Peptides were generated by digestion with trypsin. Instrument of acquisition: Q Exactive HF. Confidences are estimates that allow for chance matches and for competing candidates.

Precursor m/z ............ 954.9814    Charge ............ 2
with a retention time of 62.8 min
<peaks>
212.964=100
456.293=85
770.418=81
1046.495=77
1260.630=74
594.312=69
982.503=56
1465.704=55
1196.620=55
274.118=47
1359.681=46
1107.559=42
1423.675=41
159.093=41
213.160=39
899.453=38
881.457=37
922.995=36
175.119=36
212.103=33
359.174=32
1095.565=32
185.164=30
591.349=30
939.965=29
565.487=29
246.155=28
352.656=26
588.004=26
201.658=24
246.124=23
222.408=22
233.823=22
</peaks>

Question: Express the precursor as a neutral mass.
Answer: The neutral mass is 1907.948 Da, from (m/z − 1.00728) × 2.

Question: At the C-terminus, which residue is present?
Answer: Arginine, written R.

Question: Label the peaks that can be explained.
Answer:
mz,ion
175.119,y1
246.155,y2
456.293,y4
770.418,y7
899.453,y8
1046.495,y9
1260.630,y11
1423.675,y12
213.160,b2
881.457,y8-H2O
1196.620,y11-CH4SO
1359.681,y12-CH4SO
185.164,a2
246.124,int. SW-CO
274.118,int. SW
159.093,Imm-W

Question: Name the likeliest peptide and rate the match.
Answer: LVSWYTLM[Oxidation]EGQEPIAR
P(correct): 0.99
Runners-up: none

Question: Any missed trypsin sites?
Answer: None.

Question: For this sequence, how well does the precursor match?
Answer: Calc. m/z 954.9798, error +1.6 ppm.

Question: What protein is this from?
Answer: Ubiquitin carboxyl-terminal hydrolase 15 (USP15, Q2HJE4), residues 100 to 115.

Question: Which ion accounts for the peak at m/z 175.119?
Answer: m/z 175.119 is due to y1, that is, the last residue (R), charge 1+.